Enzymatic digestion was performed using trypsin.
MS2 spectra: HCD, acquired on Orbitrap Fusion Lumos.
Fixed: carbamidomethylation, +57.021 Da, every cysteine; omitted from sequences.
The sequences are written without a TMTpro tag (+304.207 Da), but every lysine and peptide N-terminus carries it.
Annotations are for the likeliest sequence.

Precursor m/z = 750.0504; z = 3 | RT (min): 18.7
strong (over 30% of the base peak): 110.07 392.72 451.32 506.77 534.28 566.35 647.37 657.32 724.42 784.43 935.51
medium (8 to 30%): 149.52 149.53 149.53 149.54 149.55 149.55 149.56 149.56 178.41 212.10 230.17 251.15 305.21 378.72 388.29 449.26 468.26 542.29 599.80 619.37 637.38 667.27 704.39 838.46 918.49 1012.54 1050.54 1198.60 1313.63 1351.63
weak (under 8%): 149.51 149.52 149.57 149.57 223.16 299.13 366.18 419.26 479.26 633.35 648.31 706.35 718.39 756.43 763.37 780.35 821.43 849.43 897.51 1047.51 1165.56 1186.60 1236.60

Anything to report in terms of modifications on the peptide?
None to report.

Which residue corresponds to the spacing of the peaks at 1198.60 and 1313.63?
gap=115.03; residue=aspartate (D); residue mass=115.03

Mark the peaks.
451.32 -> y1 +K | 566.35 -> y2 +D | 637.38 -> y3 +A | 724.42 -> y4 +S | 838.46 -> y5 +N | 935.51 -> y6 +P | 468.26 -> y6^2 | 1050.54 -> y7 +D | 1165.56 -> y8 +D | 1236.60 -> y9 +A | 1351.63 -> y10 +D | 419.26 -> b1 +N | 534.28 -> b2 +D | 647.37 -> b3 +I | 784.43 -> b4 +H | 392.72 -> b4^2 | 897.51 -> b5 +L | 449.26 -> b5^2 | 1012.54 -> b6 +D | 506.77 -> b6^2 | 542.29 -> b7^2 +A | 1198.60 -> b8 +D | 599.80 -> b8^2 | 1313.63 -> b9 +D | 657.32 -> b9^2 | 821.43 -> y5-NH3 | 918.49 -> y6-NH3 | 648.31 -> b9-H2O^2 | 619.37 -> a3 | 756.43 -> a4 | 212.10 -> int. PN | 223.16 -> int. IH-CO | 251.15 -> int. IH | 299.13 -> int. PNS | 366.18 -> int. DIH | 479.26 -> int. DIHL | 110.07 -> immonium H | 305.21 -> whole tag

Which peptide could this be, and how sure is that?
NDIHLDADDPNSADK 99%

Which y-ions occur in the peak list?
y1, y2, y3, y4, y5, y6, y7, y8, y9 and y10.